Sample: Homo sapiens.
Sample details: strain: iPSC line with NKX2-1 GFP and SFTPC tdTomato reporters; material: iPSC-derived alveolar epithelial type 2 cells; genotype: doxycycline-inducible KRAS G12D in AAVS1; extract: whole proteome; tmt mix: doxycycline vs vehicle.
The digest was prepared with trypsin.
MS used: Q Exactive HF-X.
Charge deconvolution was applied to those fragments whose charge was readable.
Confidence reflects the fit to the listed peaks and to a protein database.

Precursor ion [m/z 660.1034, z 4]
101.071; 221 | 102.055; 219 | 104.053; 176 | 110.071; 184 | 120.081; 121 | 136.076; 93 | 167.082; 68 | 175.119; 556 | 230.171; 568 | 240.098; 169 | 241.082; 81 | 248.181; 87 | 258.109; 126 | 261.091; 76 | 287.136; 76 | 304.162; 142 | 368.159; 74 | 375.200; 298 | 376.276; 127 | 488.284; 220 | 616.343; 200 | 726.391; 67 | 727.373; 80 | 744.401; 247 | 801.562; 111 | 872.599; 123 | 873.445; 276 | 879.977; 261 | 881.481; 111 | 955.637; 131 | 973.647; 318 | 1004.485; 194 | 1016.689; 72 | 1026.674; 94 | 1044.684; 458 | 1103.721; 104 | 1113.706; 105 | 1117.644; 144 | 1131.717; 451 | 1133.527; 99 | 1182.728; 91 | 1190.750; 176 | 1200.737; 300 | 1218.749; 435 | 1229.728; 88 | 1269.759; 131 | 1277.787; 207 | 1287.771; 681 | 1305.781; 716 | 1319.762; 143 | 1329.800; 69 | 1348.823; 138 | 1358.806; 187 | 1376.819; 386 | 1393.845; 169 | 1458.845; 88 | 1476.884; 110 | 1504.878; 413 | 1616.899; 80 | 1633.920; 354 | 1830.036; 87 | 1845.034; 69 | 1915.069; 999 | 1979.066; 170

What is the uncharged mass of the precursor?
The calculation (m/z − 1.00728) × 4 returns 2636.384 Da.

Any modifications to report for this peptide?
Yes: a TMT 6/10/11-plex tag on the N-terminus and a TMT 6/10/11-plex tag on K3.

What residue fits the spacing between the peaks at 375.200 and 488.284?
Observed 113.084, residue mass 113.084, matched to leucine or isoleucine (L/I).

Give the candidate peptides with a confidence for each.
(tmt)-TLK(tmt)ATASSSAQEMEQQLAER (confidence 99%)

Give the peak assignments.
Imm-Q 101.071; Imm-E 102.055; Imm-M 104.053; y1+ 175.119; intact tag 230.171; internal QE-H2O 240.098; internal QE 258.109; internal EM 261.091; y2-NH3+ 287.136; y2+ 304.162; y3+ 375.200; y4+ 488.284; y5+ 616.343; y6-H2O+ 726.391; y6-NH3+ 727.373; y6+ 744.401; b3+ 801.562; b4+ 872.599; y7+ 873.445; b5-H2O+ 955.637; b5+ 973.647; y8+ 1004.485; a6+ 1016.689; b6-H2O+ 1026.674; b6+ 1044.684; a7+ 1103.721; b7-H2O+ 1113.706; b7+ 1131.717; y9+ 1133.527; a8+ 1190.750; b8-H2O+ 1200.737; b8+ 1218.749; a9+ 1277.787; b9-H2O+ 1287.771; b9+ 1305.781; a10+ 1348.823; b10-H2O+ 1358.806; b10+ 1376.819; a11+ 1476.884; b11+ 1504.878; b12-NH3+ 1616.899; b12+ 1633.920